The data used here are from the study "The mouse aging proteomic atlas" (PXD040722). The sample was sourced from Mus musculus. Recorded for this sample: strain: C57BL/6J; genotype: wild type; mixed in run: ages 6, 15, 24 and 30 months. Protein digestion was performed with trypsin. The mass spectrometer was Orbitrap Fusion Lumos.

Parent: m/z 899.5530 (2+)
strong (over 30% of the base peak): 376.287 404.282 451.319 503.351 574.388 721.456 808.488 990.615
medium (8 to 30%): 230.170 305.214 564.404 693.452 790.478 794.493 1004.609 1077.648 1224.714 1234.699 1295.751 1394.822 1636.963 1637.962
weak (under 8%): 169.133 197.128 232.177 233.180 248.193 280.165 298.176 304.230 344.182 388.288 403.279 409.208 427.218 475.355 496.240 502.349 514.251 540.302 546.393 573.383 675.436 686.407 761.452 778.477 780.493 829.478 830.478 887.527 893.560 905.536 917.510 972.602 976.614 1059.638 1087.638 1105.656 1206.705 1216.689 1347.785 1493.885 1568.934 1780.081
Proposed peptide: [TMTpro]-VVAFSPVTELK[TMTpro], probability 99%
Molecular formula: C72[13C]14H142N14[15N]4O22
Calculated mass: 1797.0897 Da
Error: +1.0 ppm
Explained intensity: 88%
Bond coverage: 10 of 10
Protein: ATP-dependent 6-phosphofructokinase, liver type (Pfkl, P12382)
Protein positions: 716-726
Organism: Mus musculus
Observed mass: 1797.091 Da
Labelled peaks: 404.282: b1; 574.388: b3; 503.351: b2; 451.319: y1; 990.615: y6; 808.488: b5; 721.456: b4; 376.287: a1; 305.214: whole tag; 794.493: y4; 564.404: y2; 1077.648: y7; 693.452: y3; 1394.822: y10; 1295.751: y9; 1004.609: b7; 1224.714: y8; 1234.699: b9; 790.478: b5-H2O; 780.493: a5; 1347.785: b10; 427.218: int. PVTE; 475.355: a2; 546.393: a3; 1105.656: b8; 280.165: int. PVT-H2O; 1216.689: b9-H2O; 972.602: y6-H2O; 298.176: int. PVT; 976.614: a7; 540.302: int. PVTEL; 893.560: y5; 169.133: int. PV-CO; 1206.705: y8-H2O; 675.436: y3-H2O; 1059.638: y7-H2O; 905.536: b6; 344.182: int. TEL; 887.527: b6-H2O; 197.128: int. PV; 1087.638: b8-H2O